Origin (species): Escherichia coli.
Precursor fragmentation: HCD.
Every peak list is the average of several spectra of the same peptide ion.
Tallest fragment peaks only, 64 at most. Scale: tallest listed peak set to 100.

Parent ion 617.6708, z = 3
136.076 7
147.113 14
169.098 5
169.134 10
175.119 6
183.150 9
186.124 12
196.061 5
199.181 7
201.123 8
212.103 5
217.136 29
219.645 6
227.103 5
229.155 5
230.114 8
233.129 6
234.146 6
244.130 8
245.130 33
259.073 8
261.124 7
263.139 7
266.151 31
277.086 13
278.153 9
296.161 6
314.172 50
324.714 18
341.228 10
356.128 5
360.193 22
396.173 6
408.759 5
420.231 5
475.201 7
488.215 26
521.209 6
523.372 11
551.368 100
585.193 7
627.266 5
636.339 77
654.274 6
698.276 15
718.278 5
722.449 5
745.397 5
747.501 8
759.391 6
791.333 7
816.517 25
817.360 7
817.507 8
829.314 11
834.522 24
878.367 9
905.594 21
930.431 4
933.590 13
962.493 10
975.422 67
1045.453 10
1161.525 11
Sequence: RALPLPVSVPSHC[Dioxidation]ALMK
Chance of being right: 95%
Other possibilities: none
Modified residues: dioxidation on C13; Calculated mass: 1849.9906 Da; Bond coverage: 8 of 16
Identified fragments:
b5: 551.368
b8-H2O: 816.517
b8: 834.522
a9: 905.594
b6++: 324.714
y1: 147.113
b9: 933.590
a5: 523.372
b3: 341.228
y2: 278.153
b8-H2O isotope: 817.507
y2-NH3: 261.124
b4++: 219.645
b8-H2O++: 408.759